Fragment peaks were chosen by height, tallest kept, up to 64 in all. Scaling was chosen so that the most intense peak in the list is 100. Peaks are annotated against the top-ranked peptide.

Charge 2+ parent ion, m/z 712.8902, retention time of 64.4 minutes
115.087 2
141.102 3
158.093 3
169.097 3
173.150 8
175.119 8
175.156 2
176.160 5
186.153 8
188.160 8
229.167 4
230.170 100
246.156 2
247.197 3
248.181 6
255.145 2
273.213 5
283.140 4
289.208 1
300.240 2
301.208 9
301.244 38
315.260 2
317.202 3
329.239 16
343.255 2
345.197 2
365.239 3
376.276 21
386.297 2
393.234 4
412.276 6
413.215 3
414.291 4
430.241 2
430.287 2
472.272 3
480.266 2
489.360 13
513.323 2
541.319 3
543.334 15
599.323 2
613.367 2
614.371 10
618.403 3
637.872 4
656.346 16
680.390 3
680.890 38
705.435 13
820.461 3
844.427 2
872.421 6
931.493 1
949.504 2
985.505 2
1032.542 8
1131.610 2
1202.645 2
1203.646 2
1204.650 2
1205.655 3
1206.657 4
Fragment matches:
376.276,y(1) +K(tmt)
489.360,y(2) +L
618.403,y(3) +E
705.435,y(4) +S
820.461,y(5) +D
949.504,y(6) +E
329.239,b(1) +(tmt)-V
931.493,y(6)-H2O
1032.542,y(7)-CH4SO
412.276,b(2)-CH4SO
541.319,b(3)-CH4SO
656.346,b(4)-CH4SO
872.421,b(6)-CH4SO
985.505,b(7)-CH4SO
301.244,a(1)
680.890,precursor-CH4SO 2+
230.170,tag ion
Top candidate: (tmt)-VM(ox)EDSELK(tmt)
Confidence: very strong, 99%
Modified residues: a TMT 6/10/11-plex tag on the N-terminus, oxidation on M2 and a TMT 6/10/11-plex tag on K8
Explained intensity: 62%
Bonds covered: 7 of 7
Precursor neutral mass: 1423.766 Da

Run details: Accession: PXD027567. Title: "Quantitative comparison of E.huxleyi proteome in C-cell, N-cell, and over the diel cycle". Source species: Emiliania huxleyi. The digest was prepared with trypsin. Run on Q Exactive HF, fragmented with HCD.